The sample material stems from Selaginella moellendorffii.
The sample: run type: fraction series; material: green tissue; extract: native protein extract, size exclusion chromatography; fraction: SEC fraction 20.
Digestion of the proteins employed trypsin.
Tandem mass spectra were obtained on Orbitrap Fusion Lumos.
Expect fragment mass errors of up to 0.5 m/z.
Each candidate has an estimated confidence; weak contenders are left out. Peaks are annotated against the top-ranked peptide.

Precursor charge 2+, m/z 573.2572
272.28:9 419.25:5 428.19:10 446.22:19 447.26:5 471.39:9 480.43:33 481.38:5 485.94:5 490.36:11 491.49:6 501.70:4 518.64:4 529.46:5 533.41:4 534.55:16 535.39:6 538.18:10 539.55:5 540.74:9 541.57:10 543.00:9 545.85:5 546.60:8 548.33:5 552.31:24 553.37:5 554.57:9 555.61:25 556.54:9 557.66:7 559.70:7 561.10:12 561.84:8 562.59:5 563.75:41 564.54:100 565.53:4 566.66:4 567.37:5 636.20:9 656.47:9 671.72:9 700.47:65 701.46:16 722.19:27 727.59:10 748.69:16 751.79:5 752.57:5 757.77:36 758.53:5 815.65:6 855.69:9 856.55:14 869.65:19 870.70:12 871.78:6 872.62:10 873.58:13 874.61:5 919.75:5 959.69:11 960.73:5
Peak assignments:
y3 +EDR 419.25
y4 +A 490.36
y6 +PL 700.47
y7 +D 815.65
y8 +G 872.62
y9 +S 959.69
y9++ 480.43
y10++ +D 538.18
b5 446.22
b7 +PL 656.47
b8 +A 727.59
b9 +E 856.55
y2-H2O 272.28
precursor-H2O++ 564.54
b5 isotope 447.26
y6 isotope 701.46
y9 isotope 960.73
Plausible peptides:
1) ADSGDPLAEDR [99%]
Modified residues: none
Formula: C45H72N14O21
Mass error: +0.2 ppm
Intensity explained: 42%
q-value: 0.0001